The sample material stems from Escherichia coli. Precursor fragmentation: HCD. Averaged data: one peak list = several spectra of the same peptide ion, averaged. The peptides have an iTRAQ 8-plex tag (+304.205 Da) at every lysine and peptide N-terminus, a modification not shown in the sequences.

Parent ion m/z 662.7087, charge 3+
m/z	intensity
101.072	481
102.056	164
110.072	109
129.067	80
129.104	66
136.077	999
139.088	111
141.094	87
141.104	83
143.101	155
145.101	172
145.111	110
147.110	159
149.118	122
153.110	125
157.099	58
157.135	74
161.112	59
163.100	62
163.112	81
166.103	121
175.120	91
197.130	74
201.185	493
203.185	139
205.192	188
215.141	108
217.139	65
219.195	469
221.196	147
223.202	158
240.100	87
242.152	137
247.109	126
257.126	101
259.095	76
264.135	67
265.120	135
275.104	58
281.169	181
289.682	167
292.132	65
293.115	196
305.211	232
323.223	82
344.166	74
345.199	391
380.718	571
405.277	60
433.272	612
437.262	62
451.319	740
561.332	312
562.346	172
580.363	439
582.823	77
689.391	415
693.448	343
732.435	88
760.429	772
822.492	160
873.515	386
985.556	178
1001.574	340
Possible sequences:
  QQQALQYELEK (almost certain, 99%)
Formula: C74[13C]14H144N22[15N]2O27
Bond coverage: 10 of 10
Protein match: Z-ring associated protein G (zapG, P0ADW3)
Protein positions: 30-40
Taxon: Escherichia coli
Peaks accounted for:
- immonium Y, 136.08
- b4, 760.43
- y1, 451.32
- b1, 433.27
- immonium Q, 101.07
- y2, 580.36
- b3, 689.39
- b5, 873.52
- y3, 693.45
- b6, 1001.57
- b2, 561.33
- intact tag, 305.21
- int. YE, 293.12
- y5, 985.56
- y2-H2O, 562.35
- immonium E, 102.06
- y4, 822.49
- int. LQ, 242.15
- int. YE-CO, 265.12
- int. QQ, 257.13
- a4, 732.44
- int. QY-CO, 264.14
- int. QY, 292.13
- a1, 405.28
- int. YE-H2O, 275.10